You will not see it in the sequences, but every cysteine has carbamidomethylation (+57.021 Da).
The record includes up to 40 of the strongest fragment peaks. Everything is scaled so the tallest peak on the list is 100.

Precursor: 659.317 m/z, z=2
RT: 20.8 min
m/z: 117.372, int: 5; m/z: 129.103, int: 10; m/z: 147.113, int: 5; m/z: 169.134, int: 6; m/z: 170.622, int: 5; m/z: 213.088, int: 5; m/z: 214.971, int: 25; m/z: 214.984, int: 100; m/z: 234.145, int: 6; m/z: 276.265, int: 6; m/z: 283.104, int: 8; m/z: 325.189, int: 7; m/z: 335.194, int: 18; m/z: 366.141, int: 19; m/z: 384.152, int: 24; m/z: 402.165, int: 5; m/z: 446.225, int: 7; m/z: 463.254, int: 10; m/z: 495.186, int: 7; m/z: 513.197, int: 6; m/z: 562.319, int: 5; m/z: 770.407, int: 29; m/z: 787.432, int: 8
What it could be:
1. EGNTEQPVQTSK (confident, 99%)
PTMs: none
Chemical formula: C53H88N16O23
Calculated mass: 1316.6208 Da
Intensity explained: 45%
Bonds covered: 7 of 11
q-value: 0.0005
Protein match: REST corepressor 3 (RCOR3, Q9P2K3)
Species: Homo sapiens
Measured neutral mass: 1316.619 Da
Order taken from the database: E1-T4, Q6-P7
Peak annotations: 147.11: y1, 234.15: y2, 335.19: y3, 463.25: y4, 562.32: y5, 787.43: y7, 402.17: b4, 129.10: y1-18, 446.23: y4-17, 770.41: y7-17, 283.10: b3-18, 384.15: b4-18, 513.20: b5-18, 325.19: internal QPV

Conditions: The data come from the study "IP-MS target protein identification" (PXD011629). Sample details: material: SDS-PAGE gel band of immunoprecipitate; treatment: immunoprecipitation with monoclonal antibody; extract: antibody pull-down, in-gel digest. The peptides come from proteins digested with trypsin. Precursors were fragmented using HCD.